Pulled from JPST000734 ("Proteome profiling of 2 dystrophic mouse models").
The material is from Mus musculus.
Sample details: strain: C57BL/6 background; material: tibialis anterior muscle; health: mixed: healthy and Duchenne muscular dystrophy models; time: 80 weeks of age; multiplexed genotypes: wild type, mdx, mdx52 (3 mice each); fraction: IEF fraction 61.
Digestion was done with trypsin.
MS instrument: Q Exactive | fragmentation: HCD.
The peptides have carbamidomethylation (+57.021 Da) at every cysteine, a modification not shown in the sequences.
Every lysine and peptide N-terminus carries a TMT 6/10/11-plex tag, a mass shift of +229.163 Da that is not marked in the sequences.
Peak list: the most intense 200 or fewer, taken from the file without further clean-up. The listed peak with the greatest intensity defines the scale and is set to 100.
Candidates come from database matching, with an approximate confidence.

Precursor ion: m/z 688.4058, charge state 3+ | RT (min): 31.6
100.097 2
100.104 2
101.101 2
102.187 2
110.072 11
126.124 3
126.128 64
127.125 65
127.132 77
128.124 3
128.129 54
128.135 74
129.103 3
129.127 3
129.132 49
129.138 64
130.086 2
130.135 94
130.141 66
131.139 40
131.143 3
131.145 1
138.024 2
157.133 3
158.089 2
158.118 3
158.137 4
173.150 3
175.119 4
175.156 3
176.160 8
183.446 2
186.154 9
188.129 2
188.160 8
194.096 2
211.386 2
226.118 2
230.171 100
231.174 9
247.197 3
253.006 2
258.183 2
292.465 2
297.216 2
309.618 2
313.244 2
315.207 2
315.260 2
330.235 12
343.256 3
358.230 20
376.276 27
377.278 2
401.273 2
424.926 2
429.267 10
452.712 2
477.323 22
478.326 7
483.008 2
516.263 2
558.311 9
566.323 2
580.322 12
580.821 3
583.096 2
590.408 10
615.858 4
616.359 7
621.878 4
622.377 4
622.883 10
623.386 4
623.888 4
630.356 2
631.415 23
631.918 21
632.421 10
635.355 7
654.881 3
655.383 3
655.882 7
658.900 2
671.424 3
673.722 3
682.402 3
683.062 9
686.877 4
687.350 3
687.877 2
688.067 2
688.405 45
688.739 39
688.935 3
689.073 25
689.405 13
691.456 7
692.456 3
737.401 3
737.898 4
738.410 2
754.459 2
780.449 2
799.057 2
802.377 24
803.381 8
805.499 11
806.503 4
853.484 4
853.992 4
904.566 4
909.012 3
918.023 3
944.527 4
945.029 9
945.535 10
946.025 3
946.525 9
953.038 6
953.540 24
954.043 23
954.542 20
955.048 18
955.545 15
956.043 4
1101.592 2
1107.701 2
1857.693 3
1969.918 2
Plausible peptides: {"QAEEDKVNTLTK": "firm, 99%"}
Calculated monoisotopic mass: 2062.1879 Da
Share of listed intensity explained: 76%
Cleavages seen: 10 of 11
Specificity: one end was not made by the enzyme
Identified fragments: y(1) +K 376.28; y(2) +T 477.32; y(3) +L 590.41; y(4) +T 691.46; y(5) +N 805.50; y(6) +V 904.57; y(7)^2 +K 631.42; y(11)^2 853.48; b(1) +Q 358.23; b(2) +A 429.27; b(3) +E 558.31; b(5) +ED 802.38; b(6)^2 +K 580.32; b(9)^2 +VNT 737.40; a(1) 330.24; a(2) 401.27; p-H2O^3 682.40; p^3 688.41; intact tag 230.17; tag reporter 126.12; tag reporter 126.13; tag reporter 127.13; tag reporter 127.13; tag reporter 128.12; tag reporter 128.13; tag reporter 128.14; tag reporter 129.13; tag reporter 129.13; tag reporter 129.14; tag reporter 130.14; tag reporter 130.14; tag reporter 131.14; tag reporter 131.14; tag reporter 131.15; intact tag iso1 231.17; y(1) iso1 377.28; y(2) iso1 478.33; b(6)^2 iso1 580.82; y(7)^2 iso1 631.92; y(7)^2 iso2 632.42; p^3 iso1 688.74; p^3 iso2 689.07; p^3 iso3 689.41; y(4) iso1 692.46; b(9)^2 iso1 737.90; b(5) iso1 803.38; y(5) iso1 806.50; y(11)^2 iso1 853.99